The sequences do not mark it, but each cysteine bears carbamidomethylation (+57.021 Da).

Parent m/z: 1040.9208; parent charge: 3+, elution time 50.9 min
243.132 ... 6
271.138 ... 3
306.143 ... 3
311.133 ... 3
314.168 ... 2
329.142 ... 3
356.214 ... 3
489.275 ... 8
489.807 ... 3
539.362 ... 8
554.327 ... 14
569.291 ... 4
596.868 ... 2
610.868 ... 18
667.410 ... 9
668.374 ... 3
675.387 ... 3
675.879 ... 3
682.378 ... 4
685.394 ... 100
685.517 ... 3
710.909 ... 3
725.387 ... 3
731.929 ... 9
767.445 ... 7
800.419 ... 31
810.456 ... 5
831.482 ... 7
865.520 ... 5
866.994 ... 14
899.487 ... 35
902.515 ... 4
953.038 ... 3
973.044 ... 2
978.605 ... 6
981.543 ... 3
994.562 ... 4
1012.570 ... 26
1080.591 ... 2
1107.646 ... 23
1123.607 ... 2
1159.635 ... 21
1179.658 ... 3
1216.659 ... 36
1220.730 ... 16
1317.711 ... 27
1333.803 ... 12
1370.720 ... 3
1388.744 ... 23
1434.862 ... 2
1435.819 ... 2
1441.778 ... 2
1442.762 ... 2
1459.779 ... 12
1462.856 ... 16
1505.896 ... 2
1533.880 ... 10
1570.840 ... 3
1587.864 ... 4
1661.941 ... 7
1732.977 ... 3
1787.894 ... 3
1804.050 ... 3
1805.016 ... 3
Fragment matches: 243.132 LE internal; 271.138 AQA internal; 306.143 TGF internal; 311.133 EAQ-H2O internal; 314.168 ALE internal; 329.142 EAQ internal; 356.214 LEL internal; 489.275 y4; 489.807 b10++; 539.362 b5; 554.327 b11++; 569.291 PGTALE internal; 610.868 b12++; 667.410 b13++; 668.374 y6-NH3; 685.394 y6; 731.929 b14++; 767.445 b15++; 800.419 y7; 831.482 b16++; 865.520 b9; 866.994 b17++; 899.487 y8; 902.515 b18++; 953.038 b19++; 973.044 b20-NH3++; 978.605 b10; 981.543 b20++; 994.562 y9-H2O; 1012.570 y9; 1107.646 b11; 1159.635 y10; 1216.659 y11; 1220.730 b12; 1317.711 y12; 1333.803 b13; 1370.720 y13-H2O; 1388.744 y13; 1434.862 a14; 1441.778 y14-H2O; 1442.762 y14-NH3; 1459.779 y14; 1462.856 b14; 1505.896 a15; 1533.880 b15; 1661.941 b16; 1732.977 b17; 1787.894 y17
Proposed peptide: IGLVRPGTALELLEAQAATGFIVDPVSNLR - confident, 99%
Mods: none
Error: +2.0 ppm
Intensity explained: 92%
Cleavages seen: 18 of 29
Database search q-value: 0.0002
From protein: Desmoplakin (DSP, P15924)
Location: 2280-2309
Taxon: Homo sapiens
Order taken from the database: I1-R5, P6-A9, P25-V26, S27-R30

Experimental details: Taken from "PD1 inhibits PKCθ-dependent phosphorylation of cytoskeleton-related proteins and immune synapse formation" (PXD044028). Source organism: Homo sapiens. The study asks which intracellular pathways PD1 engagement targets in primary human T cells, using phosphoproteomics and PKCθ co-immunoprecipitation. These runs are PKCθ immunoprecipitates from CD4 T cells triggered with TCR-stimulatory beads carrying PDL1 (PD1 triggering) or a control protein (TACI). Sample details: material: primary CD4 T cells; extract: anti-PKCθ immunoprecipitation. Digestion was done with trypsin.